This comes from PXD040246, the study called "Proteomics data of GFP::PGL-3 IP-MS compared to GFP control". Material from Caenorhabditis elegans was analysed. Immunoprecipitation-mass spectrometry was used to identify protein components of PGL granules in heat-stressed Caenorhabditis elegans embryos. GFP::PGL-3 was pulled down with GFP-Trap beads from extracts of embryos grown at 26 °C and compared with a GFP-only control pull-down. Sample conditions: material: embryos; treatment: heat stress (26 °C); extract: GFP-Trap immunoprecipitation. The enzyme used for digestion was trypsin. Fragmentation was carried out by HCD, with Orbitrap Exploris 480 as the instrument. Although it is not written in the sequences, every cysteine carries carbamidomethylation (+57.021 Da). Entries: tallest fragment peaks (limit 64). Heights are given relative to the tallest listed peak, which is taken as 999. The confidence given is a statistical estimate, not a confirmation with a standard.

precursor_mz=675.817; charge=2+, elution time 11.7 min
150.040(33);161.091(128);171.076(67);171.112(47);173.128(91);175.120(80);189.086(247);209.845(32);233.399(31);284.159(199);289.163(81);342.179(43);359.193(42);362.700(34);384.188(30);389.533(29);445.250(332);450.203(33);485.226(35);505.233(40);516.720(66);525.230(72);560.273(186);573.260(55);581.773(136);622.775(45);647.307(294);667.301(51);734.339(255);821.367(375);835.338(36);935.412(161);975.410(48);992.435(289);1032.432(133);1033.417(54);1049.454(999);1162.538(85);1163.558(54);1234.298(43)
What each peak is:
175.120  y1 +R
289.163  y2 +N
445.250  y4 +GV
560.273  y5 +N(+0.98)
647.307  y6 +S
734.339  y7 +S
821.367  y8 +S
935.412  y9 +N
992.435  y10 +G
1049.454  y11 +G
525.230  y11^2
1162.538  y12 +I
581.773  y12^2
189.086  b2 +TS
359.193  b4 +IG
975.410  y10-NH3
1032.432  y11-NH3
516.720  y11-NH3^2
573.260  y12-NH3^2
171.076  b2-H2O
284.159  b3-H2O
161.091  a2
667.301  p-NH3^2
171.112  internal IG
Leading candidate: TSIGGNSSSN(+0.98)GVNR - 0.99
Modified residues: deamidation on N10
Elemental formula: C51H87N19O24
Monoisotopic mass: 1349.6171 Da
Matched intensity: 87%
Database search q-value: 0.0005
Source protein: Arf-GAP with ANK repeat and PH domain-containing protein cnt-1 (cnt-1, Q9XXH8)
Species: Caenorhabditis elegans
Residues the ladder does not order: T1-S2, G11-V12